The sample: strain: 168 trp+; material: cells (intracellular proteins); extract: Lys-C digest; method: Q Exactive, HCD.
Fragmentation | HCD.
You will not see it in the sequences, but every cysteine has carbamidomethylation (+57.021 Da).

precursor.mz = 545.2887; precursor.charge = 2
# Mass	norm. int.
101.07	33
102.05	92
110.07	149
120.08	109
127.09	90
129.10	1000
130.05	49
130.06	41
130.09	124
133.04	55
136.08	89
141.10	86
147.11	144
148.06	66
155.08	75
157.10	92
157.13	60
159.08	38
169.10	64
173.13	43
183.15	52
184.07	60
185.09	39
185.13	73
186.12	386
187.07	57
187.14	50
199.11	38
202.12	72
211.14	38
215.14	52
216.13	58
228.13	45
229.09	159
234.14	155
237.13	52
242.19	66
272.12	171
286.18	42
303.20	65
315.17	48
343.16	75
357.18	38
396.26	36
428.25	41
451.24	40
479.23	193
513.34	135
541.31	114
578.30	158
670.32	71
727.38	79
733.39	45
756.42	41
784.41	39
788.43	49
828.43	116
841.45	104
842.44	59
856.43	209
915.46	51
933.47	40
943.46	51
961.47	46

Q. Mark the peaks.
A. 147.11 -> y1 | 234.14 -> y2 | 933.47 -> y7 | 157.10 -> b2 | 541.31 -> b5 | 727.38 -> b6 | 856.43 -> b7 | 943.46 -> b8 | 130.09 -> y1-NH3 | 216.13 -> y2-H2O | 915.46 -> y7-H2O | 129.10 -> a2 | 242.19 -> a3 | 828.43 -> a7 | 102.05 -> imm. E

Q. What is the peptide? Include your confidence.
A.
#1 GVIRDWESK: high

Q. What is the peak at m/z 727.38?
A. m/z 727.38 represents b6, namely the first 6 residues (GVIRDW), charge 1+.

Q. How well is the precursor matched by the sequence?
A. The calculated m/z equals 545.2880; accordingly, the error equals +1.3 ppm.

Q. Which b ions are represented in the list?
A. b2, b5, b6, b7 and b8.

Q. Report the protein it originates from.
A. Small ribosomal subunit protein uS3 (rpsC, P21465), residues 13 to 21.